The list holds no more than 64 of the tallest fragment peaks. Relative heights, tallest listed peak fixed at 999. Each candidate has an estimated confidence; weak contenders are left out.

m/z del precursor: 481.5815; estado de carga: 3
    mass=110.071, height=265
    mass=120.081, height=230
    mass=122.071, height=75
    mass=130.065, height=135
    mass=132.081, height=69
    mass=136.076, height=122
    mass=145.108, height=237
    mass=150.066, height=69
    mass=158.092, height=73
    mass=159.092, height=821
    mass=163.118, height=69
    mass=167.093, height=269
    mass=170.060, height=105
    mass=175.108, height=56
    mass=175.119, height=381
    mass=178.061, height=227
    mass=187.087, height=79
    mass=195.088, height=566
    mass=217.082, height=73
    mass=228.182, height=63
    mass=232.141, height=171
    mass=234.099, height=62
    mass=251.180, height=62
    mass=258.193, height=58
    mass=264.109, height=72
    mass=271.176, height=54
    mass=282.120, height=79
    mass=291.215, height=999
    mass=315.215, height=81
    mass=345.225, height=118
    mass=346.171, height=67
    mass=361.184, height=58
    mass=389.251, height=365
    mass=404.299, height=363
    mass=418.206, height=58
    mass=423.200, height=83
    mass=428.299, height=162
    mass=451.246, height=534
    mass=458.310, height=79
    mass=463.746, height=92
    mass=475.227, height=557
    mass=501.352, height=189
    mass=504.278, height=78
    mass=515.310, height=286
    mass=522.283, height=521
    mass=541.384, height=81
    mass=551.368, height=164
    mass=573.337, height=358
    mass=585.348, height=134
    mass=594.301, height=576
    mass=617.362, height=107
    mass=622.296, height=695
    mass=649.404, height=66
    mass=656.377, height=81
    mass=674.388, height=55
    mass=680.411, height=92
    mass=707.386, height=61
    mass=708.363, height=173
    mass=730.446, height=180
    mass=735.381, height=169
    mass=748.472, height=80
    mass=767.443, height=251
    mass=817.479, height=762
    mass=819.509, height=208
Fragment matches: 291.215 [y1 +K(+144.10)]; 451.246 [y2 +C(+57.02)]; 522.283 [y3 +A]; 708.363 [y4 +W]; 232.141 [b1 +(+144.10)-S]; 361.184 [b2 +E]; 418.206 [b3 +G]; 475.227 [b4 +G]; 622.296 [b5 +F]; 735.381 [b6 +I]; 346.171 [y4-NH3(2+)]; 594.301 [a5]; 707.386 [a6]; 120.081 [immonium F]; 159.092 [immonium W]; 145.108 [whole tag]
Putative IDs: {"(+144.10)-SEGGFIWAC(+57.02)K(+144.10)": "99%"}
Monoisotopic mass: 1441.7268 Da | Mass error: -2.8 ppm | Explained intensity: 44% | Source protein: Isocitrate dehydrogenase [NADP] cytoplasmic (Idh1, O88844) | Species: Mus musculus | Residues the ladder does not order: none

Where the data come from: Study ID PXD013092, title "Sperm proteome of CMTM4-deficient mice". The analysed material came from Mus musculus. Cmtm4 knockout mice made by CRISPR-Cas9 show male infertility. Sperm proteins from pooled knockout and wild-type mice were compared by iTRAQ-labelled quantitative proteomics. Recorded for this sample: material: sperm; itraq mix: Cmtm4 knockout and wild type. Digestion protease: trypsin. Acquisition instrument: Q Exactive.